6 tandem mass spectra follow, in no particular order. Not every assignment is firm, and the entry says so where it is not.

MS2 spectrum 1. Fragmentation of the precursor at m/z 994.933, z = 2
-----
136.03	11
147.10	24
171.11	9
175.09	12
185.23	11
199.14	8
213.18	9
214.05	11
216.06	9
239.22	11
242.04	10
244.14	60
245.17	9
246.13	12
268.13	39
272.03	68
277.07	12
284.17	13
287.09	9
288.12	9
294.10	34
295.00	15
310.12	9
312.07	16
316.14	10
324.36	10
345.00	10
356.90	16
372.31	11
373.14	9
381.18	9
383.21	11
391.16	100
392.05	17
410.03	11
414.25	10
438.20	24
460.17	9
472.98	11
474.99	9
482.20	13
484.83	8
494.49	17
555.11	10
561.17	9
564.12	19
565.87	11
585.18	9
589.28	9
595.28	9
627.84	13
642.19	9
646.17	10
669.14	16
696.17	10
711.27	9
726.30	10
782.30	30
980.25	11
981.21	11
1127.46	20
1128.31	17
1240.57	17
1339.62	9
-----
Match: unassigned

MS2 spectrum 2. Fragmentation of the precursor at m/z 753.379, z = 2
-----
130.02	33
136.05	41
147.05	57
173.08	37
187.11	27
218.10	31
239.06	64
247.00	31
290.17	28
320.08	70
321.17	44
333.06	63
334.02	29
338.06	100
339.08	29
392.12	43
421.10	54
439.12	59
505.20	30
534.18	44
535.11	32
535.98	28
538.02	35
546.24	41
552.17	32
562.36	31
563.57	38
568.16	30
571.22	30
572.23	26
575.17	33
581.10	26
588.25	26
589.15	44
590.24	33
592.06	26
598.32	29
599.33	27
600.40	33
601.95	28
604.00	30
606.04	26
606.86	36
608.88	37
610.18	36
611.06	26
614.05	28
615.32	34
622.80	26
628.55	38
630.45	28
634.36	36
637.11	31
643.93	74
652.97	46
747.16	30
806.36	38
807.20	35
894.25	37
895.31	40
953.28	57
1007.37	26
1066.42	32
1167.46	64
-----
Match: unassigned

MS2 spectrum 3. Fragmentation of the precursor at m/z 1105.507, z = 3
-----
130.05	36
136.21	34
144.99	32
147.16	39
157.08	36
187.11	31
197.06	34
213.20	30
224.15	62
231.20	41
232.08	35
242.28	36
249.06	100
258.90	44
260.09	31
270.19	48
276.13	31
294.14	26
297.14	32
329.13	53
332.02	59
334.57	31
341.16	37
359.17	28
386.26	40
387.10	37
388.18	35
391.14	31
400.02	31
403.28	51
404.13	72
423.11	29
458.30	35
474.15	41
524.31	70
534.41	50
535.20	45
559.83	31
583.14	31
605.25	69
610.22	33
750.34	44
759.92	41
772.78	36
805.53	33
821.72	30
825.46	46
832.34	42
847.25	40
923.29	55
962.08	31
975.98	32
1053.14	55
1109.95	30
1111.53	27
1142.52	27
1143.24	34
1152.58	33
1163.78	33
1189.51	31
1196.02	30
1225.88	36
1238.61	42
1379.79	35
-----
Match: unknown

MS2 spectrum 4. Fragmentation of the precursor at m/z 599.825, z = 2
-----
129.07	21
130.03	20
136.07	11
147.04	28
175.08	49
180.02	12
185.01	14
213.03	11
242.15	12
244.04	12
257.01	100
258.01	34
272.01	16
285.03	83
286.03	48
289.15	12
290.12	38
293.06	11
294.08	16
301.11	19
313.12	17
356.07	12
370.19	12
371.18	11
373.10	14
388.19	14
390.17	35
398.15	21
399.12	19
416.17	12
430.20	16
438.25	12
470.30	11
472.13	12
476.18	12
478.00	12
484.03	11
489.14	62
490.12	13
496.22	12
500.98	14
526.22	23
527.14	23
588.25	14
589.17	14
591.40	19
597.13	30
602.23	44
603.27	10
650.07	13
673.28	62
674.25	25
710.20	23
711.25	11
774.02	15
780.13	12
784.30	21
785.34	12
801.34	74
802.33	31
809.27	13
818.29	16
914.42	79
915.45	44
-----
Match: LGIIQALFS(ph)R with an M+1 precursor (very high)
Labelled peaks: 914.42: y7 | 801.34: y6 | 489.14: y3 | 673.28: y5 | 175.08: y1 | 602.23: y4 | 915.45: y7 isotope | 802.33: y6 isotope | 674.25: y5 isotope | 784.30: y6-NH3 | 490.12: y3 isotope | 472.13: y3-NH3 | 785.34: y6-NH3 isotope | 244.04: y2-H3PO4 | 603.27: y4 isotope

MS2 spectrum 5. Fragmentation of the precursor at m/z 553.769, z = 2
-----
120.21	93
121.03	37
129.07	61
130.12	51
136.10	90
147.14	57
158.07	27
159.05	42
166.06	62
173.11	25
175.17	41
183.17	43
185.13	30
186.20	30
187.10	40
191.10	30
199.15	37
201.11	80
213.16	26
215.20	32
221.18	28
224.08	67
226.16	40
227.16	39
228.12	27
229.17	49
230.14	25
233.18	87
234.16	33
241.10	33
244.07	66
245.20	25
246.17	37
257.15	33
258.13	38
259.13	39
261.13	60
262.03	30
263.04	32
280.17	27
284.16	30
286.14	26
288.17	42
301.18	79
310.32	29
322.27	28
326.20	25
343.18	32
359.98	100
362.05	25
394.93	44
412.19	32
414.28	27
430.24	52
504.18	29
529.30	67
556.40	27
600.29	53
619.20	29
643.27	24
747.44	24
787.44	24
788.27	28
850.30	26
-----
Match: unidentified

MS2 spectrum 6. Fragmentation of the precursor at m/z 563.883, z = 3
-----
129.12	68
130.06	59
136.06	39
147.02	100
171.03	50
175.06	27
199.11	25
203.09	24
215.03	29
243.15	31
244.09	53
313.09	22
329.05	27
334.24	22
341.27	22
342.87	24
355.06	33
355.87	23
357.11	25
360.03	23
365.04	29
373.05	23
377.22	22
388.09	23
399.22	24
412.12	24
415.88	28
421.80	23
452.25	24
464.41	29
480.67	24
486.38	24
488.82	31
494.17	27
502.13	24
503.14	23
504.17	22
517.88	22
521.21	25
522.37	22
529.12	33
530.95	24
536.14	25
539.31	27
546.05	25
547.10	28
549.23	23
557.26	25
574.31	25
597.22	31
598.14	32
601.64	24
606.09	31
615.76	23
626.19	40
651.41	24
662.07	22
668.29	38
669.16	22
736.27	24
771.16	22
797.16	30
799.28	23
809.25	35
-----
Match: none found

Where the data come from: Species of origin: Mus musculus. The mass spectrometer was Orbitrap Fusion Lumos. Fragment tolerance: 0.5 m/z.